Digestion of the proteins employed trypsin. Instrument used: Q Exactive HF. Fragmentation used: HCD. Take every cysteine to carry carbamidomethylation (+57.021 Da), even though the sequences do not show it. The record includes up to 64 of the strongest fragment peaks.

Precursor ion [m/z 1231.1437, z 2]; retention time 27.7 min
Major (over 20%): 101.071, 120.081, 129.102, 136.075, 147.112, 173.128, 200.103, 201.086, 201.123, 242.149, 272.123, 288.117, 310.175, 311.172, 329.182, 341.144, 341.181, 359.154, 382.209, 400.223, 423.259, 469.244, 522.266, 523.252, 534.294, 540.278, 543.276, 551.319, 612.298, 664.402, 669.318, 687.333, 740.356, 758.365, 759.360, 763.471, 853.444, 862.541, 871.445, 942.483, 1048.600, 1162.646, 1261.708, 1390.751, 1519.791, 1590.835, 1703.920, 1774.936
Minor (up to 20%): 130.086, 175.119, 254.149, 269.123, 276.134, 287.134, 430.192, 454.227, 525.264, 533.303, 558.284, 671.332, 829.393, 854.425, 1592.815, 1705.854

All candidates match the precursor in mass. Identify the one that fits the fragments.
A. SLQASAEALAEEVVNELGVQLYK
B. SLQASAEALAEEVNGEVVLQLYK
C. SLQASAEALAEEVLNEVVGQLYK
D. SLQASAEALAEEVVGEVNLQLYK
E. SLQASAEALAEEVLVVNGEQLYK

(B)
Compare the matched b and y ions: 19 for A, 23 for B, 19 for C, 20 for D and 19 for E.

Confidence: secure, 99%
Assigned peaks: y1 = 147.112 | y2 = 310.175 | y3 = 423.259 | y4 = 551.319 | y5 = 664.402 | y6 = 763.471 | y7 = 862.541 | y9 = 1048.600 | y10 = 1162.646 | y11 = 1261.708 | y12 = 1390.751 | y13 = 1519.791 | y14 = 1590.835 | y15 = 1703.920 | y16 = 1774.936 | b2 = 201.123 | b3 = 329.182 | b4 = 400.223 | b6 = 558.284 | b7 = 687.333 | b8 = 758.365 | b9 = 871.445 | b10 = 942.483 | y1-H2O = 129.102 | y1-NH3 = 130.086 | y4-H2O = 533.303 | y4-NH3 = 534.294 | b3-H2O = 311.172 | b4-H2O = 382.209 | b5-H2O = 469.244 | b6-H2O = 540.278 | b7-H2O = 669.318 | b8-H2O = 740.356 | b9-H2O = 853.444 | b9-NH3 = 854.425 | a2 = 173.128 | int QA = 200.103 | int AE = 201.086 | int LQ = 242.149 | int QAS-H2O = 269.123 | int AEA = 272.123 | int QAS = 287.134 | int SAE = 288.117 | int ASAE = 359.154 | imm Q = 101.071 | imm Y = 136.075